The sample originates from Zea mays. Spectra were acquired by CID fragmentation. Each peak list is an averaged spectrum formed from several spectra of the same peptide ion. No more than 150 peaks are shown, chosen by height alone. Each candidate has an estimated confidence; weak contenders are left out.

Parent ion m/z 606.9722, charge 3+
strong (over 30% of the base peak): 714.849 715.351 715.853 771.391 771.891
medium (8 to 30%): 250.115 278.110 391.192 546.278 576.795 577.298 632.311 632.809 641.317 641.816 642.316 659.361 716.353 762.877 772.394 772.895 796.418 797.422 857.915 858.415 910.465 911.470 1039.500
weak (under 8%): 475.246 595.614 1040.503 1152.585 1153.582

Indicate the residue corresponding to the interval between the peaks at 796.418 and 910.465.
Observed difference: 114.047. Matching residue: asparagine (N). Residue mass: 114.043.

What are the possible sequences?
  NYIFELENHLAEAQK	confident

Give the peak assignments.
* 714.849 = y12^2+
* 715.351 = y12^2+ 13C
* 771.391 = y13^2+
* 771.891 = y13^2+ 13C
* 715.853 = y12^2+ 13C2
* 641.317 = y11^2+
* 250.115 = a2
* 772.394 = y13^2+ 13C2
* 576.795 = y10^2+
* 278.110 = b2
* 659.361 = y6
* 391.192 = b3
* 641.816 = y11^2+ 13C
* 716.353 = y12^2+ 13C3
* 762.877 = y13-NH3^2+
* 546.278 = y5
* 910.465 = y8
* 796.418 = y7
* 642.316 = y11^2+ 13C2
* 632.311 = y11-H2O^2+
* 577.298 = y10^2+ 13C
* 772.895 = y13^2+ 13C3
* 911.470 = y8 13C
* 1039.500 = y9
* 632.809 = y11-H2O^2+ 13C
* 797.422 = y7 13C
* 1040.503 = y9 13C
* 475.246 = y4
* 1152.585 = y10
* 1153.582 = y10 13C

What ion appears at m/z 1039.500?
m/z 1039.500 is identified as y9, representing the last 9 residues (ENHLAEAQK), charge 1+.

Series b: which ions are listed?
b2 and b3.

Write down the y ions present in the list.
y4, y5, y6, y7, y8, y9, y10, y11, y12 and y13.